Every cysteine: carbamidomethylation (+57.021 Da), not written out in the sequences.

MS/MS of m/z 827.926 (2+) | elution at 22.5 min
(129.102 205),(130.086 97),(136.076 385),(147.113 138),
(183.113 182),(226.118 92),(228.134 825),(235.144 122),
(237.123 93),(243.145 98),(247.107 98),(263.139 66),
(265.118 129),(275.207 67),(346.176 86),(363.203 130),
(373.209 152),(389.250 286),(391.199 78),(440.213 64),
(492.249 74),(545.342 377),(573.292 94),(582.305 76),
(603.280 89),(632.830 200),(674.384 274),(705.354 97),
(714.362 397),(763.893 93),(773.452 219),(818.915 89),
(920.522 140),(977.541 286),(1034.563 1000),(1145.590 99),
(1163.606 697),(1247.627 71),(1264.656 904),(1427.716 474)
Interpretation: GAVYTEGGFVEGVNKK
Estimated probability: 0.99
Mods: none
Formula: C74H115N19O24
Theoretical neutral mass: 1653.8362 Da
Explained intensity: 93%
Bonds covered: 13 of 15
Source protein: Bile salt-activated lipase (CEL, P19835)
Observed mass: 1653.837 Da
Interpreted peaks: 129.102: y1-18, 130.086: y1-17, 136.076: immonium Y, 147.113: y1, 228.134: b3, 235.144: VY-28 internal, 237.123: YT-28 internal, 243.145: NK internal, 247.107: YT-18 internal, 263.139: VY internal, 265.118: YT internal, 275.207: y2, 363.203: a4, 389.250: y3, 391.199: b4, 492.249: b5, 545.342: y5, 582.305: y11^2, 603.280: b6-18, 632.830: y12^2, 674.384: y6, 705.354: y13-18^2, 714.362: y13^2, 763.893: y14^2, 773.452: y7, 818.915: parent-18^2, 920.522: y8, 977.541: y9, 1034.563: y10, 1145.590: y11-18, 1163.606: y11, 1247.627: y12-17, 1264.656: y12, 1427.716: y13

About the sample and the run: Species sampled: Homo sapiens. Experimental condition: material: breast milk. Fragmentation: HCD.